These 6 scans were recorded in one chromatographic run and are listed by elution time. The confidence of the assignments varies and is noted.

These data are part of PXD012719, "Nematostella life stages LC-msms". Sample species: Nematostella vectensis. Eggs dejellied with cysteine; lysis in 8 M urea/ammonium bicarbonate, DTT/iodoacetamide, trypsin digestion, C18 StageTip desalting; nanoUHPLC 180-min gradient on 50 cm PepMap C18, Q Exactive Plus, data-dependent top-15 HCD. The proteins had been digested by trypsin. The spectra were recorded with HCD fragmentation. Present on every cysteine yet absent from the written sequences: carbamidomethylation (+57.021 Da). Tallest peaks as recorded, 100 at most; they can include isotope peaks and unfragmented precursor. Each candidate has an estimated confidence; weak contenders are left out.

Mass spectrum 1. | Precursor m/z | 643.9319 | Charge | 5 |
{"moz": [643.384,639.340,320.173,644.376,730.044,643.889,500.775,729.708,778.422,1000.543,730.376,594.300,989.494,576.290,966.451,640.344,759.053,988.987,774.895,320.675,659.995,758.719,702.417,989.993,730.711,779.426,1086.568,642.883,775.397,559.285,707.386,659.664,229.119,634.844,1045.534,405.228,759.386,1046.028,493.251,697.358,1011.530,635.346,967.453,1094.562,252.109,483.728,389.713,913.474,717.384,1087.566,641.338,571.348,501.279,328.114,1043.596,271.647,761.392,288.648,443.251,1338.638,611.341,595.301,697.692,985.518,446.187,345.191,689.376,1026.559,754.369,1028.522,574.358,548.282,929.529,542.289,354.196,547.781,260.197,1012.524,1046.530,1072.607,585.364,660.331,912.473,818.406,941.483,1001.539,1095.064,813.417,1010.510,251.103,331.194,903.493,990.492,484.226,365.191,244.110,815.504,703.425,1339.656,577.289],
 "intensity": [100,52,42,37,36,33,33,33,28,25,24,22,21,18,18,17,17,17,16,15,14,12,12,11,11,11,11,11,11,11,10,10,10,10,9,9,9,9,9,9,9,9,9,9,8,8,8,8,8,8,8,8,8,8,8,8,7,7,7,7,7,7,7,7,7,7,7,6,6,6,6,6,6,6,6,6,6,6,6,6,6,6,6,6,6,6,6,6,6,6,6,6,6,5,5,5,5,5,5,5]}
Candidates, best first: {"HNIQTIAYSPLGSLDRPWAKPDDPHVMR isolated at M+1": 0.99}
Ions assigned: internal-LD 229.119, internal-YS 251.103, b2 252.109, y4^2+ 271.647, b5-18^2+ 288.648, y5^2+ 320.173, y5^2+ M+1 320.675, internal-PDD 328.114, b6-18^2+ 345.191, b6^2+ 354.196, b3 365.191, b7^2+ 389.713, y3 405.228, y8^2+ 483.728, y8^2+ M+1 484.226, b4 493.251, y4 542.289, y9^2+ 547.781, y9^2+ M+1 548.282, b5-18 576.290, b5-18 M+1 577.289, b5 594.300, b5 M+1 595.301, y5 639.340, y5 M+1 640.344, y17^3+ 659.664, y17^3+ M+1 659.995, y17^3+ M+2 660.331, b6-18 689.376, y18^3+ 697.358, y18^3+ M+1 697.692, b6 707.386, y19^3+ 729.708, y19^3+ M+1 730.044, y19^3+ M+2 730.376, y19^3+ M+3 730.711, y6 754.369, y20^3+ 758.719, y20^3+ M+1 759.053, y20^3+ M+2 759.386, b7-17 761.392, b7 778.422, b7 M+1 779.426, b8 941.483, y8 966.451, y8 M+1 967.453, y17^2+ 988.987, y17^2+ M+1 989.494, y17^2+ M+2 989.993, y17^2+ M+3 990.492, b9-18 1010.510, b9 1028.522, y18^2+ 1045.534, y18^2+ M+1 1046.028, y18^2+ M+2 1046.530

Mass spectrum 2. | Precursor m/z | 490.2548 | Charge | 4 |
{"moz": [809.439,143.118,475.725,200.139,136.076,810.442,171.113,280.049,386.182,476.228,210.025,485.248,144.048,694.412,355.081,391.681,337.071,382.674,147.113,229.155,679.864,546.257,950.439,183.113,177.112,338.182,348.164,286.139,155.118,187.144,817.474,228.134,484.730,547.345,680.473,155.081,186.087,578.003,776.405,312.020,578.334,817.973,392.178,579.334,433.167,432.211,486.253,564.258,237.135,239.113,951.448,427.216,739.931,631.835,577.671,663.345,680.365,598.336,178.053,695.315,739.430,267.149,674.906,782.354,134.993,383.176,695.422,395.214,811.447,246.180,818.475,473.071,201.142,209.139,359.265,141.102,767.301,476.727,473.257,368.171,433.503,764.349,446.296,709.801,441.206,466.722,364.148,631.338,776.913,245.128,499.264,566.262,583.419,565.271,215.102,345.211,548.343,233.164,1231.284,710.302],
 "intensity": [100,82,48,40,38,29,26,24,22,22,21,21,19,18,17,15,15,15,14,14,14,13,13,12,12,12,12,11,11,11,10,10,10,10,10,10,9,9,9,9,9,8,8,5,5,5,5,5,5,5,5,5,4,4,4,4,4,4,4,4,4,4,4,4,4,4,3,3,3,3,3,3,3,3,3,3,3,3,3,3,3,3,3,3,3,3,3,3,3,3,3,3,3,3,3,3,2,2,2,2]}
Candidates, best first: {"RTHNGESVSYLFTHVPL isolated at M+1": 0.45}
Ions assigned: imm(Y) 136.076, y2 229.155, internal-THV 338.182, b6^2+ 348.164, internal-FTH-18 368.171, b7-18^2+ 382.674, b7-18^2+ M+1 383.176, internal-FTH 386.182, b7^2+ 391.681, b3 395.214, b8-18^2+ 432.211, b8^2+ 441.206, b9-18^2+ 475.725, b9-18^2+ M+1 476.228, b9-18^2+ M+2 476.727, b9^2+ 484.730, internal-FTHV 485.248, internal-FTHV M+1 486.253, internal-LFTH 499.264, b10^2+ 566.262, y11^2+ 631.835, b6 695.315, b7-18 764.349, b7 782.354, b9-18 950.439, b9-18 M+1 951.448

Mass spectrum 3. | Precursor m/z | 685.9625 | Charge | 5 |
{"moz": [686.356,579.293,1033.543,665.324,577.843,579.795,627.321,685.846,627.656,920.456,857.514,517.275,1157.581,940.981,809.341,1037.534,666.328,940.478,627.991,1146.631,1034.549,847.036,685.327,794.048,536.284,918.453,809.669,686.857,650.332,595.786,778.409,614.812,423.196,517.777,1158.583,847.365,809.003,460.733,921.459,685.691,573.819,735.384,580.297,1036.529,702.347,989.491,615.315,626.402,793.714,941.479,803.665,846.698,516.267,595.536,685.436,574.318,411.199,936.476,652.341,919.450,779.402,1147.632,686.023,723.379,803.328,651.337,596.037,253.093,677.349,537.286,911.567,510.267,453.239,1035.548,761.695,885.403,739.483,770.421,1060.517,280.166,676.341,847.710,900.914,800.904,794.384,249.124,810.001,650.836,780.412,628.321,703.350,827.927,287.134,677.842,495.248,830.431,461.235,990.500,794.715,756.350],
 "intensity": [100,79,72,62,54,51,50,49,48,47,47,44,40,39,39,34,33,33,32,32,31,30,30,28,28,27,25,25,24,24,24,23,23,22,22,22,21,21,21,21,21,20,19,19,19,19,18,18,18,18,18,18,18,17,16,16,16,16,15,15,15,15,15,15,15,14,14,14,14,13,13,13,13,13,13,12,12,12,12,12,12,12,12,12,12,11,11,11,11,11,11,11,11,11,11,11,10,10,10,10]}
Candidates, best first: {"ALQGHNIADLILSAGAPGAGGAVAAAPAAGGEAKAEEK isolated at M+1": 0.90}
Ions assigned: internal-SAGA 287.134, internal-PGAGGA 411.199, b9^2+ 460.733, b9^2+ M+1 461.235, y10^2+ 495.248, b10^2+ 517.275, b10^2+ M+1 517.777, b11^2+ 573.819, b11^2+ M+1 574.318, y12^2+ 579.293, y12^2+ M+1 579.795, y12^2+ M+2 580.297, y13^2+ 614.812, y13^2+ M+1 615.315, y22^3+ 627.321, y22^3+ M+1 627.656, y22^3+ M+2 627.991, y22^3+ M+3 628.321, y14^2+ 650.332, y14^2+ M+1 650.836, y14^2+ M+2 651.337, y16^2+ 735.384, y19^2+ 827.927, y9 918.453, y9 M+1 919.450, b9 920.456, b9 M+1 921.459, y22^2+ 940.478, y22^2+ M+1 940.981, y22^2+ M+2 941.479, y10 989.491, y10 M+1 990.500, b10 1033.543, b10 M+1 1034.549, b10 M+2 1035.548, y11 1060.517, b11 1146.631, b11 M+1 1147.632, y12 1157.581, y12 M+1 1158.583

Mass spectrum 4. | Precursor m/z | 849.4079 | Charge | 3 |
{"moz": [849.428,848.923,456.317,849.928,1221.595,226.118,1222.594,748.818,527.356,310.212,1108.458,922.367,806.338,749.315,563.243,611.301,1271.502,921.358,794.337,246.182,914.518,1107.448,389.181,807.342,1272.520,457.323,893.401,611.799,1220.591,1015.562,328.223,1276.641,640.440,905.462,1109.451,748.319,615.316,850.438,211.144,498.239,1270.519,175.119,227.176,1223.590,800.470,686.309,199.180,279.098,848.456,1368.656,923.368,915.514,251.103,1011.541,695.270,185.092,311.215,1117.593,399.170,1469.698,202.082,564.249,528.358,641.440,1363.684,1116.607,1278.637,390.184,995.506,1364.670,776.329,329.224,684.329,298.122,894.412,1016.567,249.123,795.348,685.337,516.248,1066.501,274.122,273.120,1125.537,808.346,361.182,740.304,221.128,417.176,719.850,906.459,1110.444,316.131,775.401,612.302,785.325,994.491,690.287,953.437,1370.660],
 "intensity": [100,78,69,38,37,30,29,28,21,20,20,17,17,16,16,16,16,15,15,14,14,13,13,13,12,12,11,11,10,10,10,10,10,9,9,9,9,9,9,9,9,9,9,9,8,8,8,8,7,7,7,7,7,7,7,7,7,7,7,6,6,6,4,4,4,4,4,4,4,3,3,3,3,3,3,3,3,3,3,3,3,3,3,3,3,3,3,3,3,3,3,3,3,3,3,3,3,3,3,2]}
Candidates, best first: {"YDPSM[Oxidation]TVVSNASCTTNCLAPLVK isolated at M+2": 0.85, "YDPSM[Oxidation]TVVSN[Deamidated]ASCTTNCLAPLVK isolated at M+1": 0.05}
Deamidation and a 13C precursor both add about 1 Da.
Ions assigned (top candidate): y2 246.182, a2 251.103, internal-SNA 273.120, b2 279.098, internal-PLV 310.212, internal-PLV M+1 311.215, y4 456.317, y4 M+1 457.323, y5 527.356, y5 M+1 528.358, y6 640.440, y6 M+1 641.440, y7 800.470, y8 914.518, y8 M+1 915.514, y9 1015.562, y9 M+1 1016.567, y10 1116.607, y11 1276.641, y12 1363.684

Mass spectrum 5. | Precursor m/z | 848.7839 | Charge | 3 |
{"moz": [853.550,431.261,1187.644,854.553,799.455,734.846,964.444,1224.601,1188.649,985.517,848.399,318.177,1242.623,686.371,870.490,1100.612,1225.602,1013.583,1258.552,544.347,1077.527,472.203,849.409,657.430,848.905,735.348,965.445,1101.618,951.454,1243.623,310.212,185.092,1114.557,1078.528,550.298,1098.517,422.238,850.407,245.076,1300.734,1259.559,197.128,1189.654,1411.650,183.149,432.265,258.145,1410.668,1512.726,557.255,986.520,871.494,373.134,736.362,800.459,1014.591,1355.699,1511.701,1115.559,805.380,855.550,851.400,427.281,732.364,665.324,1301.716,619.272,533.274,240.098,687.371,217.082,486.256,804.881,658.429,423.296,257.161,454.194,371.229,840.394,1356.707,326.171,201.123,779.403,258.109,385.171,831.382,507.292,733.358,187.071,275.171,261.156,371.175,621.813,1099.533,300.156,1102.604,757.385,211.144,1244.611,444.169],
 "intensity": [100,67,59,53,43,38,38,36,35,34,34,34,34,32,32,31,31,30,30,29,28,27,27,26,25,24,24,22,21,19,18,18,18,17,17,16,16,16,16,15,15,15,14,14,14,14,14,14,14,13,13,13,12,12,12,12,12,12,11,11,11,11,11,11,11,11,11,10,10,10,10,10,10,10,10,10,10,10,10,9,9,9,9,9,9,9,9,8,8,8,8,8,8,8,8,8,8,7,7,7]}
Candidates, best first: {"KELDSLLADEQLSSCPVLILGNK isolated at M+2": 0.99}
Ions assigned: internal-AD 187.071, internal-PV 197.128, internal-SL 201.123, internal-DE-28 217.082, internal-EQ-18 240.098, internal-DE 245.076, internal-EQ 258.109, b2 258.145, y2 261.156, internal-LAD 300.156, internal-PVL 310.212, y3 318.177, b3 371.229, internal-DEQ 373.134, internal-PVLI 423.296, y8^2+ 427.281, y4 431.261, y4 M+1 432.265, internal-ADEQ 444.169, b4 486.256, y9^2+ 507.292, y5 544.347, b11^2+ 621.813, y6 657.430, y6 M+1 658.429, b6 686.371, b6 M+1 687.371, b7 799.455, b7 M+1 800.459, y8 853.550, y8 M+1 854.553, y8 M+2 855.550, b8 870.490, b8 M+1 871.494, b9 985.517, b9 M+1 986.520, y9 1013.583, y9 M+1 1014.591, y10 1100.612, y10 M+1 1101.618, b10 1114.557, b10 M+1 1115.559, y11 1187.644, y11 M+1 1188.649, y11 M+2 1189.654, b11-18 1224.601, b11-18 M+1 1225.602, b11 1242.623, b11 M+1 1243.623, y12 1300.734, b12 1355.699, b12 M+1 1356.707, b14-17 1512.726

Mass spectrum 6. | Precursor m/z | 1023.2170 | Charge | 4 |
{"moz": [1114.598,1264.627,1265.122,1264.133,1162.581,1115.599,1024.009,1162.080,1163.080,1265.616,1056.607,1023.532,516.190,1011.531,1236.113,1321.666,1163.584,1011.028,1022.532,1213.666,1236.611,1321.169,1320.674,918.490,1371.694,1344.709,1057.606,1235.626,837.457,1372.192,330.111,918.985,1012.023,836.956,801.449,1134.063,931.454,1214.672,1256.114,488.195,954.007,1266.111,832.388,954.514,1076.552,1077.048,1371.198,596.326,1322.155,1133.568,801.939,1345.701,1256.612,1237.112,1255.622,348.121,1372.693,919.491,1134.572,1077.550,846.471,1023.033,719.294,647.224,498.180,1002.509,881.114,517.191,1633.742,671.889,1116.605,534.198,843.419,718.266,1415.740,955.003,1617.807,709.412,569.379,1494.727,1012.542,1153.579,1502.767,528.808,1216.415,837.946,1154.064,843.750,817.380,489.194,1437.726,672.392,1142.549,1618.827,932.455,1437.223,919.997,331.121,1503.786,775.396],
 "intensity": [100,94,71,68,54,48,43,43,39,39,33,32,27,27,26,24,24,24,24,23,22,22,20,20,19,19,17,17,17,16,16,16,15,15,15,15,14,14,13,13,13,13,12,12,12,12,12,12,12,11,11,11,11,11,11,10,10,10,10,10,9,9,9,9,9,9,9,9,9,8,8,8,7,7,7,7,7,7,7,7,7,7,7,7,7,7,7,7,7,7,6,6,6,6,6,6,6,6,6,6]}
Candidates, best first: {"EMSWMADSYDMTLGFGNMNAYACVTGKPIHLGGIHGR isolated at M+2": 0.99}
Ions assigned: b3-18 330.111, b3 348.121, b4-18 516.190, b4-18 M+1 517.191, y10^2+ 528.808, b4 534.198, y6 596.326, b5-18 647.224, y13^2+ 671.889, y13^2+ M+1 672.392, y7 709.412, b6-18 718.266, y15^2+ 801.449, y16^2+ 836.956, y16^2+ M+1 837.457, y8 846.471, y17^2+ 918.490, y17^2+ M+1 918.985, y17^2+ M+2 919.491, y17^2+ M+3 919.997, y18^2+ 954.007, y18^2+ M+1 954.514, y19-17^2+ 1002.509, y19^2+ 1011.028, y19^2+ M+1 1011.531, y10 1056.607, y10 M+1 1057.606, y20^2+ 1076.552, y20^2+ M+1 1077.048, y20^2+ M+2 1077.550, y21^2+ 1133.568, y21^2+ M+1 1134.063, y21^2+ M+2 1134.572, y22-17^2+ 1153.579, y22^2+ 1162.080, y22^2+ M+1 1162.581, y22^2+ M+2 1163.080, y22^2+ M+3 1163.584, b10 1216.415, y23^2+ 1235.626, y24-17^2+ 1255.622, y24-17^2+ M+1 1256.114, y24-17^2+ M+2 1256.612, y24^2+ 1264.133, y24^2+ M+1 1264.627, y24^2+ M+2 1265.122, y24^2+ M+3 1265.616, y25^2+ 1320.674, y25^2+ M+1 1321.169, y25^2+ M+2 1321.666, y26^2+ 1371.198, y26^2+ M+1 1371.694, y26^2+ M+2 1372.192, y26^2+ M+3 1372.693